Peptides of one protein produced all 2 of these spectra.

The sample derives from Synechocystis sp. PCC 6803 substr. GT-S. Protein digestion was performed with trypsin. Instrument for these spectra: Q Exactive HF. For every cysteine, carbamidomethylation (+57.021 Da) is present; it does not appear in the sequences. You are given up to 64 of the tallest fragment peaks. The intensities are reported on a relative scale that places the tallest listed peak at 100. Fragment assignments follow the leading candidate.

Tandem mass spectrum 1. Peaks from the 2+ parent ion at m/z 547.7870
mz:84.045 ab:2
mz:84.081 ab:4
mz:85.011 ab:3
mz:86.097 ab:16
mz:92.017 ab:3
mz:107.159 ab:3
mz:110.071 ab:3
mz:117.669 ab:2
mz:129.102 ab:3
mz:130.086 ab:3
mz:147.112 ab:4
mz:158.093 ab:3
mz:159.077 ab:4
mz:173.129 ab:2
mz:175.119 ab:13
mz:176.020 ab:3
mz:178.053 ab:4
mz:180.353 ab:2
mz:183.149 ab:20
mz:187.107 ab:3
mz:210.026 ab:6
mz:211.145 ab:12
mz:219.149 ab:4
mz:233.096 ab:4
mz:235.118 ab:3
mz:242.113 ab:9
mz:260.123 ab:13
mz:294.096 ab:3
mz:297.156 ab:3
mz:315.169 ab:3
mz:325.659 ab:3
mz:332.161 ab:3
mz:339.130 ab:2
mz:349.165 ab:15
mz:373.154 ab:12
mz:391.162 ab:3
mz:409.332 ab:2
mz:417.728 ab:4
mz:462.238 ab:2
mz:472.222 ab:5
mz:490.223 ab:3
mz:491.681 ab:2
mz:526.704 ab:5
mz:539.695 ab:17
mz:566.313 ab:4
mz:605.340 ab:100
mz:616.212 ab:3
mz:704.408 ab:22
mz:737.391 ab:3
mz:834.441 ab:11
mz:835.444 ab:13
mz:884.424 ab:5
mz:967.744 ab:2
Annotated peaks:
* 175.119 = y1 +R
* 605.340 = y5
* 704.408 = y6 +V
* 835.444 = y7 +M
* 159.077 = b2 +TG
* 260.123 = b3 +T
* 391.162 = b4 +M
* 490.223 = b5 +V
* 158.093 = y1-17
* 242.113 = b3-18
* 373.154 = b4-18
* 472.222 = b5-18
* 462.238 = a5
* 233.096 = int(TM)
* 332.161 = int(TMV)
Leading candidate: TGTMVPYAVR - secure, 99%

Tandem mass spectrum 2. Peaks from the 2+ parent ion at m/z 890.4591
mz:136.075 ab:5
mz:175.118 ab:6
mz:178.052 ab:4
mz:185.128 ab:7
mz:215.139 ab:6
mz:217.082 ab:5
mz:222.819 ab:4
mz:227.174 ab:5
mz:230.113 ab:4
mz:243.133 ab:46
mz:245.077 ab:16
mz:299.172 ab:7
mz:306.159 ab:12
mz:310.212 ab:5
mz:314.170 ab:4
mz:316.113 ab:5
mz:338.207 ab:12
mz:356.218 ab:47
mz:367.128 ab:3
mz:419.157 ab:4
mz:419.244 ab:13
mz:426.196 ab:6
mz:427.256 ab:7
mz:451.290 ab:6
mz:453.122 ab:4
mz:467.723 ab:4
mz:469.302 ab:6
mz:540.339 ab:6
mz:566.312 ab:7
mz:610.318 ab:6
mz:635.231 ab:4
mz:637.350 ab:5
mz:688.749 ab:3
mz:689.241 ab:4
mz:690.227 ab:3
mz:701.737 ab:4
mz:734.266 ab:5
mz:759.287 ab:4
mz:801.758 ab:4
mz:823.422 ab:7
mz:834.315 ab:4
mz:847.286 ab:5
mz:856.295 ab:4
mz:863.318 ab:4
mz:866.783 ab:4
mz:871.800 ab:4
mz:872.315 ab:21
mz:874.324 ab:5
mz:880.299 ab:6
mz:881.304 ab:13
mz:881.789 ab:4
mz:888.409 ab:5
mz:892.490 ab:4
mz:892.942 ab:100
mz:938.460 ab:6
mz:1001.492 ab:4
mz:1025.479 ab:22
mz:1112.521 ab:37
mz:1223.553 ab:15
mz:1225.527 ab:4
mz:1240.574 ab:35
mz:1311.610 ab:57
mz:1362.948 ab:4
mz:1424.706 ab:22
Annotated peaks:
* 175.118 = y1 +R
* 306.159 = y2 +M
* 419.244 = y3 +I
* 566.312 = y4 +F
* 637.350 = y5 +A
* 823.422 = y6 +W
* 938.460 = y7 +D
* 1025.479 = y8 +S
* 1112.521 = y9 +S
* 1240.574 = y10 +Q
* 1311.610 = y11 +A
* 1424.706 = y12 +L
* 243.133 = b2 +EL
* 356.218 = b3 +L
* 469.302 = b4 +L
* 540.339 = b5 +A
* 1223.553 = y10-17
* 338.207 = b3-18
* 451.290 = b4-18
* 215.139 = a2
* 185.128 = int(LA)
* 227.174 = int(LL)
Leading candidate: ELLLAQSSDWAFIMR - secure, 99%

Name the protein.
Sll0735 protein (sll0735, P74630).

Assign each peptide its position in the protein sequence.
ELLLAQSSDWAFIMR (458-472), TGTMVPYAVR (473-482).

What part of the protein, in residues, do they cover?
That is 25 of 529 residues, so 5%.